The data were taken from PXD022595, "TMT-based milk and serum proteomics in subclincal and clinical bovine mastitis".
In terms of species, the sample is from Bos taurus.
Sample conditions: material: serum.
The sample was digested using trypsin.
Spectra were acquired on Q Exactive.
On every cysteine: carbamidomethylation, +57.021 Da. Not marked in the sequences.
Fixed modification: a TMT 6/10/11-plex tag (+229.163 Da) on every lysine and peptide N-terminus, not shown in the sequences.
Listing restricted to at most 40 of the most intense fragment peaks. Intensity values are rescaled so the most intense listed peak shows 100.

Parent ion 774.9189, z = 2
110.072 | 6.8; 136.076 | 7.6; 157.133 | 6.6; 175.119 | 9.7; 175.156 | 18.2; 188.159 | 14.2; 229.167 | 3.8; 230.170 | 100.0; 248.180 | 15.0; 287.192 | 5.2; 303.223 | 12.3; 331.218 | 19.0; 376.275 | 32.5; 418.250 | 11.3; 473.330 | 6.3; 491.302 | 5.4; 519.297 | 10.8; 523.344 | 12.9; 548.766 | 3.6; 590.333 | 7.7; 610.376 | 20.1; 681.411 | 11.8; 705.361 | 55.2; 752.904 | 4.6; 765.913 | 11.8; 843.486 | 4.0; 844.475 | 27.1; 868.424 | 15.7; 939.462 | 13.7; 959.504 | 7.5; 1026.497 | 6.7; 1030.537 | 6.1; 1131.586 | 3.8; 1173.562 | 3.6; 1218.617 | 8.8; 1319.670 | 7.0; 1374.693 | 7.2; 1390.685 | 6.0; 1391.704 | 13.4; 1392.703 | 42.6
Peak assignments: y1 376.275 | y2 523.344 | y3 610.376 | y4 681.411 | y5 844.475 | y6 959.504 | y7 1030.537 | y8 1131.586 | y9 1218.617 | b1 331.218 | b2 418.250 | b3 519.297 | b4 590.333 | b5 705.361 | b6 868.424 | b7 939.462 | b8 1026.497 | b9 1173.562 | a1 303.223 | a3 491.302 | prec-H2O^2+ 765.913 | Y immonium 136.076 | intact tag 230.170
Top candidate: TSTADYASFK
Estimated confidence: 99%
Runners-up: none found
Mods: only the fixed ones | Chemical formula: C64[13C]8H111N13[15N]2O22 | Error: -0.3 ppm | Matched intensity: 70% | Cleavages seen: 9 of 9 | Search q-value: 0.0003 | Species: Bos taurus | Neutral mass: 1547.823 Da | Order not fixed by the main ion series: none